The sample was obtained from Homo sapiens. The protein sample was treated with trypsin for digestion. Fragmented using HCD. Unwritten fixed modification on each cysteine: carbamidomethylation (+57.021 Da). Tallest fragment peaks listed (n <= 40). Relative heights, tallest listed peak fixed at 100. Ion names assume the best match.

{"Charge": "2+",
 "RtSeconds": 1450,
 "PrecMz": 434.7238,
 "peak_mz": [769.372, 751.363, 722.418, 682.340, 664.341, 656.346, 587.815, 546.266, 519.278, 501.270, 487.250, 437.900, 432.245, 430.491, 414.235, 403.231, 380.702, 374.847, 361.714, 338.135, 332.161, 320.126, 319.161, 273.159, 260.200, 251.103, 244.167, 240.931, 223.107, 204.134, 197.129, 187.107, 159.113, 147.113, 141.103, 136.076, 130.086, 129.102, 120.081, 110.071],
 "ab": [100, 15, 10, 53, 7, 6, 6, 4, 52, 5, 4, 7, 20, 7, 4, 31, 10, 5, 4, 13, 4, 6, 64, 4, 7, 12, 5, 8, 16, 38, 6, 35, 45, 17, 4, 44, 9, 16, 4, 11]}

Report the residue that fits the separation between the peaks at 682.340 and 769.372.
Between the peaks lies a gap of 87.032, matching serine (S), for which the residue mass is 87.032.

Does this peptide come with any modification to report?
Reportable modification: yes; deamidation on N6.

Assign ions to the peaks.
  147.113 y1
  204.134 y2
  319.161 y3
  432.245 y4
  519.278 y5
  682.340 y6
  769.372 y7
  187.107 b2
  129.102 y1-H2O
  130.086 y1-NH3
  414.235 y4-H2O
  501.270 y5-H2O
  751.363 y7-H2O
  332.161 b3-H2O
  159.113 a2
  223.107 int. SY-CO
  251.103 int. SY
  320.126 int. SYS-H2O
  338.135 int. SYS
  136.076 imm. Y

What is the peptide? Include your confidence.
1. VSYSLN[Deamidated]GK | firm, 99%

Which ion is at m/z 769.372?
The signal at m/z 769.372 is annotated y7: the last 7 residues (SYSLNGK), charge 1+.

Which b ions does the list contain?
b2.

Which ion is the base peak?
Peak at m/z 769.372, assigned y7: the last 7 residues (SYSLNGK), charge 1+.

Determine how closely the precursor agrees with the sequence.
The mass error is -0.9 ppm, as the calculated m/z is 434.7242.